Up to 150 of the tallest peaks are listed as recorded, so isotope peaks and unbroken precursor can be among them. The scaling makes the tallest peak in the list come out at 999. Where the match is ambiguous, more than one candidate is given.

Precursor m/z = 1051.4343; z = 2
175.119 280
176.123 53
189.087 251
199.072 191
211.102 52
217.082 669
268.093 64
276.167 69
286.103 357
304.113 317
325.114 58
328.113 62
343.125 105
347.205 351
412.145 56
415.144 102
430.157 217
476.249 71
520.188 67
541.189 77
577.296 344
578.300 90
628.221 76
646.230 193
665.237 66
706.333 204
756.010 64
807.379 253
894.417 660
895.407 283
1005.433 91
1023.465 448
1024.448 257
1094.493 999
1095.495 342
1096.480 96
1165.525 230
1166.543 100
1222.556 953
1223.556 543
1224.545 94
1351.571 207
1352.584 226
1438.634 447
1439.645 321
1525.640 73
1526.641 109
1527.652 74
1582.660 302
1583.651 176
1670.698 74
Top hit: SESESGSSEGAAESTETEATR (99%)
Theoretical neutral mass: 2100.8567 Da | Precursor mass error: -1.3 ppm | Share of listed intensity explained: 85% | Bonds covered: 18 of 20 | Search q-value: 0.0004 | Organism: Drosophila melanogaster | Precursor neutral mass: 2100.854 Da | Order not fixed by the main ion series: S1-E2, E4-S5
Fragment matches: y1 175.119 | y2 276.167 | y3 347.205 | y4 476.249 | y5 577.296 | y6 706.333 | y7 807.379 | y8 894.417 | y9 1023.465 | y10 1094.493 | y11 1165.525 | y12 1222.556 | y13 1351.571 | y14 1438.634 | y15 1525.640 | y16 1582.660 | b2 217.082 | b3 304.113 | b5 520.188 | y9-18 1005.433 | b2-18 199.072 | b3-18 286.103 | b4-18 415.144 | b7-18 646.230 | a2 189.087 | y1 M+1 176.123 | y5 M+1 578.300 | y10 M+1 1095.495 | y12 M+1 1223.556 | y13 M+1 1352.584 | y14 M+1 1439.645 | y15 M+1 1526.641 | y15 M+2 1527.652 | y16 M+1 1583.651

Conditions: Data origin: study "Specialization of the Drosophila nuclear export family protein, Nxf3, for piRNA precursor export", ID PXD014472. The sample was prepared from Drosophila melanogaster. Protein digestion was performed with trypsin. Tandem mass spectra were obtained on Q Exactive HF by means of HCD fragmentation.